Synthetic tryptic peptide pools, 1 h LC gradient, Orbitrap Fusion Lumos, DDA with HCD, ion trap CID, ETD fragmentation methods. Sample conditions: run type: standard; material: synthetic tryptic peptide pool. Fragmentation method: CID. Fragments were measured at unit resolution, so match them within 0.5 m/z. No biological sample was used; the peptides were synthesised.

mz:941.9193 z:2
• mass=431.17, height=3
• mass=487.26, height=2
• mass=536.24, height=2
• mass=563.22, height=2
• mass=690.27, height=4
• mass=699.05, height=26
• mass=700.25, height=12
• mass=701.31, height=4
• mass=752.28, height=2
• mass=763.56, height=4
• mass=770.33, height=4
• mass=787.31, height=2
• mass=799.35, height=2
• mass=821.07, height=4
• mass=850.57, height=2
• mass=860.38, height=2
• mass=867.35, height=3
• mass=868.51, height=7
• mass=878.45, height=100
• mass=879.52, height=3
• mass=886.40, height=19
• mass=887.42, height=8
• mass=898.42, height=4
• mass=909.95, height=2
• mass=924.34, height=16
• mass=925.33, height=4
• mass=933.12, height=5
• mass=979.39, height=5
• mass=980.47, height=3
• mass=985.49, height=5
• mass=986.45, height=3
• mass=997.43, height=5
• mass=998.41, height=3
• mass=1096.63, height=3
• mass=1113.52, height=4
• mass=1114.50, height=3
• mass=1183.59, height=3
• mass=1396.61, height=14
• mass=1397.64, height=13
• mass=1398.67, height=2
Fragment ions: y5 (563.22) | y6 (700.25) | y7 (799.35) | y8 (886.40) | y9 (985.49) | y10 (1113.52) | y13 (1396.61) | y13^2 (699.05) | y14^2 (763.56) | y15^2 (821.07) | b4 (487.26) | b7 (770.33) | b8 (898.42) | b9 (997.43) | b11 (1183.59) | b7-H2O (752.28) | b9-H2O (979.39) | prec-H2O^2 (933.12) | y6 isotope (701.31) | y8 isotope (887.42) | y9 isotope (986.45) | b9 isotope (998.41) | y10 isotope (1114.50) | y13 isotope (1397.64)
Best candidate: ELDEPGEQVSVHTGEQE
Certainty: secure
Runners-up: none found
Modified residues: none | Formula: C77H119N21O34 | Monoisotopic mass: 1881.8228 Da | Precursor error: +0.6 ppm | Intensity explained: 50% | Cleavages seen: 9 of 16